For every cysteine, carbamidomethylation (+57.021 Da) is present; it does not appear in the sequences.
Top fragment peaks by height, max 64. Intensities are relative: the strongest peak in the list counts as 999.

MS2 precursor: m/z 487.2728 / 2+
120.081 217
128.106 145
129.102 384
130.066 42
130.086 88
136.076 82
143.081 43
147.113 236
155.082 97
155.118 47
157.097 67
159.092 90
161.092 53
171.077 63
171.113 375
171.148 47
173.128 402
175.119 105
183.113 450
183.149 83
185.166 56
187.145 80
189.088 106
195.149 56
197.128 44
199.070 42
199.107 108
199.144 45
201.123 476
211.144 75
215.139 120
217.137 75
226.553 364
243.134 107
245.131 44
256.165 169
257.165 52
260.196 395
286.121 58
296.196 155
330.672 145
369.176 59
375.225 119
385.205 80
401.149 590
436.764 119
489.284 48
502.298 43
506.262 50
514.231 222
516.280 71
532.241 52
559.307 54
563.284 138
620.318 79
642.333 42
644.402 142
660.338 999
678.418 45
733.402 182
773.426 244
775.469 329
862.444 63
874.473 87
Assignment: VTLPGMDIK - 99%
Molecular formula: C43H76N10O13S
Monoisotopic mass: 972.5314 Da
Share of listed intensity explained: 59%
Bonds covered: 8 of 8
Protein: Flagellin (Ferpe_1847, H9UEF4)
Position in protein: 154-162
Neutral mass: 972.531 Da
Order not shown by the fragments: none
Assignments: y6 = 660.34, int PGMD = 401.15, b2 = 201.12, b2-18 = 183.11, a2 = 173.13, y2 = 260.20, y1-18 = 129.10, y7 = 773.43, y1 = 147.11, int PGMDI = 514.23, b3-18 = 296.20, y6(2+) = 330.67, y5 = 563.28, int TL = 215.14, y3 = 375.23, int PG = 155.08, y1-17 = 130.09, y8 = 874.47, int LP-28 = 183.15, int TL-28 = 187.15, int LP = 211.14, int PGM = 286.12, y4 = 506.26, int TL-18 = 197.13, y6-18 = 642.33

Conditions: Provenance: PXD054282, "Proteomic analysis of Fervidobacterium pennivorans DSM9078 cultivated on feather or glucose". Sample species: Fervidobacterium pennivorans DSM 9078. Sample conditions: strain: DSM 9078; genome: CP003260. Proteins were proteolysed with trypsin. Data were collected on Orbitrap Exploris 480.